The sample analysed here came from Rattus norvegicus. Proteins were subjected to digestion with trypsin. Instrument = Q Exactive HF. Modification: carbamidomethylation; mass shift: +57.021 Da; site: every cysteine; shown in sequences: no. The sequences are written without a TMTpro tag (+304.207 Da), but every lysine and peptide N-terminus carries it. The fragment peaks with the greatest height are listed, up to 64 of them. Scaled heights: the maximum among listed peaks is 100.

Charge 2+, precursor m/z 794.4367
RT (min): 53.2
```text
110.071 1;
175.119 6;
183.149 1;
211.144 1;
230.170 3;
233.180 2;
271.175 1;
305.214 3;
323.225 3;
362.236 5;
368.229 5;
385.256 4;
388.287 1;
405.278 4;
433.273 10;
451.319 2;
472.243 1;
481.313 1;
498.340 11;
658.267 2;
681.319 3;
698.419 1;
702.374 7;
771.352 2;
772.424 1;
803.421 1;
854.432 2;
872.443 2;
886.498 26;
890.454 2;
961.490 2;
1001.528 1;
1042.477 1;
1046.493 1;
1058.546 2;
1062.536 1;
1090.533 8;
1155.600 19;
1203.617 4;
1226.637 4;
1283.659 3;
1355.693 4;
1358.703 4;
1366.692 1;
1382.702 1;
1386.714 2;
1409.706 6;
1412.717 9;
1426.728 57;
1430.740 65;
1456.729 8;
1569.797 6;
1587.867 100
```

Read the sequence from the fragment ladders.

Converting the precursor at m/z 794.4367 (2+) to neutral mass gives 1586.859 Da.

y series, C-terminal end first, starting from the mass of water plus a proton (19.018):
y1 175.119: +156.101 = R
y3 385.256: +210.137 = perhaps L/I + P (order unknown)
y4 498.340: +113.084 = L/I
y6 698.419: +200.079 = perhaps A + E (order unknown)
y8 886.498: +188.079 = perhaps G + M, or S + T (order unknown)
y9 1001.528: +115.030 = D
y10 1058.546: +57.018 = G
y11 1155.600: +97.054 = P
y12 1226.637: +71.037 = A
Beyond the last y ion, up to the whole peptide (MH+): 361.23 = G with the terminal +304.21

b-ion series, N-terminus onward, starting at 1.007 (a proton):
b1 362.236: +361.229 = G with the terminal +304.21
b2 433.273: +71.037 = A
b 702.374: +269.101 = a gap, not read here
b 803.421: +101.047 = T
b 890.454: +87.033 = S
b 961.490: +71.036 = A
b 1090.533: +129.043 = E
b 1203.617: +113.084 = L/I
Gap between the last b ion and the whole peptide (MH+, less water): 366.24 = a gap, not read here

Partial sequence: GAPGDTSAEL<210.137>R. Read L as L or I.

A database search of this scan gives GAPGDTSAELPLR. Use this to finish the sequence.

The gap of 210.137 is PL, calculated 210.137.
Whole peptide: calculated 1586.859 Da, measured 1586.859.

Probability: 0.99
Peak identities: 175.119 [y1], 271.175 [y2-NH3], 305.214 [cleaved tag], 362.236 [b1], 368.229 [y3-NH3], 385.256 [y3], 405.278 [a2], 433.273 [b2], 481.313 [y4-NH3], 498.340 [y4], 698.419 [y6], 702.374 [b5], 803.421 [b6], 872.443 [b7-H2O], 886.498 [y8], 890.454 [b7], 961.490 [b8], 1001.528 [y9], 1058.546 [y10], 1062.536 [a9], 1090.533 [b9], 1155.600 [y11], 1203.617 [b10], 1226.637 [y12], 1587.867 [precursor]